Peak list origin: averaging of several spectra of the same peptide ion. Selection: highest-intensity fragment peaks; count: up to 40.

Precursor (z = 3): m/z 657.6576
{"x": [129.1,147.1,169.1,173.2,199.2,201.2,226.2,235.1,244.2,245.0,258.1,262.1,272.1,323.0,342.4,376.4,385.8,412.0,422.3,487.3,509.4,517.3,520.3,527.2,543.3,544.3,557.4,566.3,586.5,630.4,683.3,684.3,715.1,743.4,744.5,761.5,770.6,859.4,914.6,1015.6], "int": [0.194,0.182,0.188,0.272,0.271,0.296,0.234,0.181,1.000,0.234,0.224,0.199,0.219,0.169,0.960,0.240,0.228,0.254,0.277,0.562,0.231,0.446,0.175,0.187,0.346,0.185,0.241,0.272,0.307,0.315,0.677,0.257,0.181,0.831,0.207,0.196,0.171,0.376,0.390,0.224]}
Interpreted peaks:
147.1	y1
244.2	y2
487.3	y5
586.5	y6
683.3	y7
342.4	y7^2
770.6	y8
385.8	y8^2
914.6	y10
1015.6	y11
201.2	b2
859.4	b8
129.1	y1-H2O
226.2	y2-H2O
761.5	b8-H3PO4
520.3	b10-H2O^2
173.2	a2
684.3	y7 isotope
Top hit: LSSS[Phospho]PHGIPTGSSPVGSVPK (confidence 0.75); alternatively LSS[Phospho]SPHGIPTGSSPVGSVPK (confidence 0.20)
The peaks do not settle the modification site.

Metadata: The specimen is from Zea mays. Acquired with HCD fragmentation. Fragment tolerance: 0.5 m/z.